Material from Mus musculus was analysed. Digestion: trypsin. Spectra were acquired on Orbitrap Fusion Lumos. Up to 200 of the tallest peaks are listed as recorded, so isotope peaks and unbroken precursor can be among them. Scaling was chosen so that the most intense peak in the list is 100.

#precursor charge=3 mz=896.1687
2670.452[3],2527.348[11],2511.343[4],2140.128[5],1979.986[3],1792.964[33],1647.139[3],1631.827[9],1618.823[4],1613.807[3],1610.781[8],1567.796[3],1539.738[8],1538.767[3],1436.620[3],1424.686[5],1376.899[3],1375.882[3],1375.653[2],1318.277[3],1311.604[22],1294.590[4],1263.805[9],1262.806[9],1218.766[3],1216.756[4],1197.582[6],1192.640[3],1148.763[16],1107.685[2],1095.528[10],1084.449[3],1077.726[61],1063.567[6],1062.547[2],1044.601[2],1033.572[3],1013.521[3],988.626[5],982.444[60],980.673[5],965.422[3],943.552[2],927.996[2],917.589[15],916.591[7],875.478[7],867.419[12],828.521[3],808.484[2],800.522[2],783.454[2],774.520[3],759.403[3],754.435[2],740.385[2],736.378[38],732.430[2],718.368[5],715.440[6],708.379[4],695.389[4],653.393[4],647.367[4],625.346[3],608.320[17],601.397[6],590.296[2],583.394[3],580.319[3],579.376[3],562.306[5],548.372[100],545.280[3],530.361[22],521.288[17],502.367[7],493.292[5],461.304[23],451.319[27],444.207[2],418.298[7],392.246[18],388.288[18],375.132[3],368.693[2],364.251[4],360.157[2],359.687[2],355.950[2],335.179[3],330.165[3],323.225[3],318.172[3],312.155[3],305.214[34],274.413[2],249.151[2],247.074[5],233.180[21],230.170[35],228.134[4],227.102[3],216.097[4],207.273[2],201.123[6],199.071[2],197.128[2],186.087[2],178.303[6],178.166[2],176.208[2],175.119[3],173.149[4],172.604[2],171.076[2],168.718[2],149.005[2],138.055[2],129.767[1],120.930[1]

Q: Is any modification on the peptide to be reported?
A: Yes. The peptide carries the following: a TMTpro tag on the N-terminus, a TMTpro tag on K14 and a TMTpro tag on K16.

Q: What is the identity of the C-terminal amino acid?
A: That is lysine (K).

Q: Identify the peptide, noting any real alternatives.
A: [+304.2071]-SESQMDITDINAPK[+304.2071]PK[+304.2071] [0.99]

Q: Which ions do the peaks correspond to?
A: 186.087 is int NA, 216.097 is int SQ, 228.134 is int IN, 247.074 is int MD, 305.214 is tag ion, 312.155 is int DIT-H2O, 330.165 is int DIT, 360.157 is int MDI, 364.251 is a1, 375.132 is int QMD, 392.246 is b1, 444.207 is int TDIN, 451.319 is y1, 493.292 is a2, 521.288 is b2, 530.361 is y2-H2O, 548.372 is y2, 601.397 is int APK[+304.2071], 608.320 is b3, 708.379 is a4, 715.440 is int NAPK[+304.2071], 718.368 is b4-H2O, 736.378 is b4, 867.419 is b5, 965.422 is b6-NH3, 980.673 is y3, 982.444 is b6, 1077.726 is y4, 1095.528 is b7, 1148.763 is y5, 1262.806 is y6, 1263.805 is y6+i, 1311.604 is b9, 1375.882 is y7, 1424.686 is b10

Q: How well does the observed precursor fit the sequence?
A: +0.5 ppm, based on a calculated m/z of 896.1682.